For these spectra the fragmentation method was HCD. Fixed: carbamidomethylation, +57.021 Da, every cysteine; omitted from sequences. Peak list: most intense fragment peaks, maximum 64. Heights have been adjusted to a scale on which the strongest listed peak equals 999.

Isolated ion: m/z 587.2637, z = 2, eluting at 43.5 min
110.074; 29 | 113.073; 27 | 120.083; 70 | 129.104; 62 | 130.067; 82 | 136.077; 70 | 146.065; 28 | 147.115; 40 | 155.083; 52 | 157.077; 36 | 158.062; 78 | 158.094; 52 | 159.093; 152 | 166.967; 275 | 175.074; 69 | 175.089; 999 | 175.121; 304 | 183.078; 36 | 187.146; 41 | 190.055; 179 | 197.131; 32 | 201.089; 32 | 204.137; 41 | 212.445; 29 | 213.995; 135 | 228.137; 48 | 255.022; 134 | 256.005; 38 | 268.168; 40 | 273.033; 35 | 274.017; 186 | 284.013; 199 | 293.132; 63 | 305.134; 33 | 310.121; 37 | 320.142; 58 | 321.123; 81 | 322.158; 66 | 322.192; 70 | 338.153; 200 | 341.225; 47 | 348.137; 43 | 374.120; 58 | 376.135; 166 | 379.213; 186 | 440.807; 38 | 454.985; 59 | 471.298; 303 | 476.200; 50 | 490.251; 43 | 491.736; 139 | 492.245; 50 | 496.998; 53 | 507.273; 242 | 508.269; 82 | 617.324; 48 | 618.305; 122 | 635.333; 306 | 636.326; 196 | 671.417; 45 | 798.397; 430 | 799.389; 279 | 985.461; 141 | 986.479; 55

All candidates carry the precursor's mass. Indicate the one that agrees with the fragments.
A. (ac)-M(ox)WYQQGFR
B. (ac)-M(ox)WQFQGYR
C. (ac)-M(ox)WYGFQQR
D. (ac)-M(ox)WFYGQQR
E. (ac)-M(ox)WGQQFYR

(ac)-M(ox)WYQQGFR, listed as A.

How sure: very high, 99%
Annotation:
798.397 → y6+
635.333 → y5+
175.121 → y1+
507.273 → y4+
379.213 → y3+
190.055 → b1+
376.135 → b2+
159.093 → imm. W
618.305 → y5-NH3+
120.083 → imm. F
322.192 → y2+
136.077 → imm. Y
158.094 → y1-NH3+
490.251 → y4-NH3+